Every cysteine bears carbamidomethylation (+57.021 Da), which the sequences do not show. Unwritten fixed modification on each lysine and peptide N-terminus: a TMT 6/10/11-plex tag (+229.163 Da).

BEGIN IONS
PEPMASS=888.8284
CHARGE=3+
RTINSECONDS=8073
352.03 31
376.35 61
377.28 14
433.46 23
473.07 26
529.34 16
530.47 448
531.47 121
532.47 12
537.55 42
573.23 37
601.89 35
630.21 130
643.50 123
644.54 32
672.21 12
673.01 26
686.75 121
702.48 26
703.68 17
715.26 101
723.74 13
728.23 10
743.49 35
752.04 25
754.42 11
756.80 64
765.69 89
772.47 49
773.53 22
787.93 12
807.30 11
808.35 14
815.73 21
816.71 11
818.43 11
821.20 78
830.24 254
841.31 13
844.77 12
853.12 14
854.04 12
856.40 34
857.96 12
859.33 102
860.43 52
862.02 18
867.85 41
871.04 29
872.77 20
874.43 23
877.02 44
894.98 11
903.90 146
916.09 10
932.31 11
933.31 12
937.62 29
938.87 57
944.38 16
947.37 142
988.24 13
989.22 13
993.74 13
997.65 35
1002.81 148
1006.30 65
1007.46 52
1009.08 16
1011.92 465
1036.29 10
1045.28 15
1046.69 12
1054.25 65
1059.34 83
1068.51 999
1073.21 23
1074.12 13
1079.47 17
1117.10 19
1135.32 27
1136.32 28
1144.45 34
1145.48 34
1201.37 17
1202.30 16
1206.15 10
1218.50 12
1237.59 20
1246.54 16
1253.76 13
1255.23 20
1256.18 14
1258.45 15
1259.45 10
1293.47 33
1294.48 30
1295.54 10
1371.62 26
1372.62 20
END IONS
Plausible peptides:
1) KDLEEAGGLGTEFSELPGK, almost certain, 99%
Modifications: only the fixed ones
Formula: C110[13C]12H197N24[15N]3O38
Precursor mass error: +0.3 ppm
Bonds covered: 14 of 18
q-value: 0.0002
From protein: Nestin (NES, P48681)
Position in protein: 1142-1160
Neutral mass: 2663.463 Da
Order not shown by the fragments: K1-D2, A6-G8
Interpreted peaks: y1+ 376.35; y2+ 433.46; y3+ 530.47; y4+ 643.50; y5+ 772.47; y6+ 859.33; b2+ 702.48; b3+ 815.73; b5++ 537.55; b8++ 630.21; b9+ 1371.62; b9++ 686.75; b10++ 715.26; b11++ 765.69; b12++ 830.24; b13++ 903.90; b14++ 947.37; b15++ 1011.92; b16++ 1068.51; b15-H2O++ 1002.81; b16-H2O++ 1059.34; y1+ isotope 377.28; y3+ isotope 531.47; y4+ isotope 644.54; y5+ isotope 773.53; b3+ isotope 816.71; y6+ isotope 860.43; b9+ isotope 1372.62

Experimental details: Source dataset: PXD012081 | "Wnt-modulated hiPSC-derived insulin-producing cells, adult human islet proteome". The analysed material came from Homo sapiens. The sample: run type: fraction series; material: hiPSC-derived pancreatic endocrine cells and adult pancreatic islets (mixed in TMT pool); extract: basic pH reversed-phase peptide fraction. Proteins were proteolysed with trypsin. Data were collected with CID fragmentation on Orbitrap Fusion. MS2 resolution: low (0.5 m/z tolerance).